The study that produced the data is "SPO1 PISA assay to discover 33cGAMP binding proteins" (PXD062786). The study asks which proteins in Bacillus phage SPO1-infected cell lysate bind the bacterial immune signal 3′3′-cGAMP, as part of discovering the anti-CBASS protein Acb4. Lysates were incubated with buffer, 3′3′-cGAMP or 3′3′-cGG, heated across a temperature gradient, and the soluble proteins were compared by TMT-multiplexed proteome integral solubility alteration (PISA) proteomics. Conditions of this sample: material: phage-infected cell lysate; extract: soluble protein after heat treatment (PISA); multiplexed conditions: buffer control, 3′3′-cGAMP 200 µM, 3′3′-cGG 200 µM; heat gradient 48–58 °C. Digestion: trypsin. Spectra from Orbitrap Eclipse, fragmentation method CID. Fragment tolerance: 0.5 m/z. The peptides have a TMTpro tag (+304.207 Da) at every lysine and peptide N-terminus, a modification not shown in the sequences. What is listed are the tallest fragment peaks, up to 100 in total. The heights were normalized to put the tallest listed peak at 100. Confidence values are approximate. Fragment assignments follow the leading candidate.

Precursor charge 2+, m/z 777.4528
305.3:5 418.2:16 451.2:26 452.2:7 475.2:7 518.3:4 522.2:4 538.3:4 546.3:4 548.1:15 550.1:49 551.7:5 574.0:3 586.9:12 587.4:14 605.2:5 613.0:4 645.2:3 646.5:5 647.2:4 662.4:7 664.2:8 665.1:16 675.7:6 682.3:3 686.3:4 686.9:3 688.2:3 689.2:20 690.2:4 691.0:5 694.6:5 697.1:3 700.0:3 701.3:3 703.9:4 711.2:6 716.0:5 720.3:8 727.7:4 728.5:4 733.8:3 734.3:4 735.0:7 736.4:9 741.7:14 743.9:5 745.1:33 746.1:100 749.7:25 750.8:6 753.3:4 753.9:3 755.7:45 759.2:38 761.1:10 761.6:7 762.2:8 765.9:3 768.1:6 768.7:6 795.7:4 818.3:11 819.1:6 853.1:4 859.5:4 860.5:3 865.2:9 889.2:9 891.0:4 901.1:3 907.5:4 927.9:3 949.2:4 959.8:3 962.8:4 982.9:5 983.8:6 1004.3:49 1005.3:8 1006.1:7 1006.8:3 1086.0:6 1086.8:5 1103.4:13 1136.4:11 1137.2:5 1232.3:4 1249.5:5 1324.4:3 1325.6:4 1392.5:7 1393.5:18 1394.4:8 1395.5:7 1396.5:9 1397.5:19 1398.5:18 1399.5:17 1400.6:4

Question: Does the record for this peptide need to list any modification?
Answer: No, none.

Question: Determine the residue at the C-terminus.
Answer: Lysine, written K.

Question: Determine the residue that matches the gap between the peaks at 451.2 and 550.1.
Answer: A residue mass of 99.1, that of valine (V), matches the observed gap of 98.9.

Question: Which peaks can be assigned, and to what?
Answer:
m/z 451.2: y1+ +K
m/z 550.1: y2+ +V
m/z 665.1: y3+ +D
m/z 736.4: y4+ +A
m/z 865.2: y5+ +E
m/z 1136.4: y8+ +GVD
m/z 418.2: b1+ +L
m/z 475.2: b2+ +G
m/z 689.2: b4+ +VD
m/z 818.3: b5+ +E
m/z 889.2: b6+ +A
m/z 1004.3: b7+ +D
m/z 1103.4: b8+ +V
m/z 647.2: y3-H2O+
m/z 546.3: a3+
m/z 452.2: y1+ isotope
m/z 690.2: b4+ isotope
m/z 1005.3: b7+ isotope
m/z 1137.2: y8+ isotope

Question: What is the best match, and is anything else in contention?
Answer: LGVDEADVK
Match probability: 0.99
Alternative assignments: none in contention

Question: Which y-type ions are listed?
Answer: y1, y2, y3, y4, y5 and y8.